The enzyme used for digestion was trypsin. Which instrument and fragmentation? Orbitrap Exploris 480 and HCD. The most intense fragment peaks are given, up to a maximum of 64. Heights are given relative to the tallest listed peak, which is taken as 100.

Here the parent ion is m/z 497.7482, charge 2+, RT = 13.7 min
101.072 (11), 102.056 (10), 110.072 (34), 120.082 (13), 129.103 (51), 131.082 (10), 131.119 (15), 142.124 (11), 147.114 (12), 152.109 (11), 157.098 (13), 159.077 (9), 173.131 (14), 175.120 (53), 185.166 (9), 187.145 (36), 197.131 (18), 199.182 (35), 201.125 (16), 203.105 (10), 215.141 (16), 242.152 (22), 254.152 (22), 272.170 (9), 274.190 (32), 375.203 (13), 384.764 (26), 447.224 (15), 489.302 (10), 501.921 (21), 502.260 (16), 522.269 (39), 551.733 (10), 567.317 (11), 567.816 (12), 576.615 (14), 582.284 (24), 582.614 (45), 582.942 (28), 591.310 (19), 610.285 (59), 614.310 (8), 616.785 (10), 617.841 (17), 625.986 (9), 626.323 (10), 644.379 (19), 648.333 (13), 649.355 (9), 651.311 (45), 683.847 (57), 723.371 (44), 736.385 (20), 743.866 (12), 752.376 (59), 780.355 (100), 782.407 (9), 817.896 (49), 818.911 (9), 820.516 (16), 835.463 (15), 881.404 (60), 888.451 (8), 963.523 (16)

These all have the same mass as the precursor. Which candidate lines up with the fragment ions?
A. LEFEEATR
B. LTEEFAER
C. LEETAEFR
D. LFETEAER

LTEEFAER, choice B.

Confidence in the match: 0.99
Peaks accounted for:
175.120 → y1
375.203 → y3
522.269 → y4
651.311 → y5
780.355 → y6
881.404 → y7
215.141 → b2
197.131 → b2-H2O
187.145 → a2
102.056 → imm(E)
120.082 → imm(F)
Likely also present: GVVTGIQVSHSHIR, 3+, precursor 497.28. Ions: b2 157.098, y5 649.355, y6 736.385, y7 835.463, y8 963.523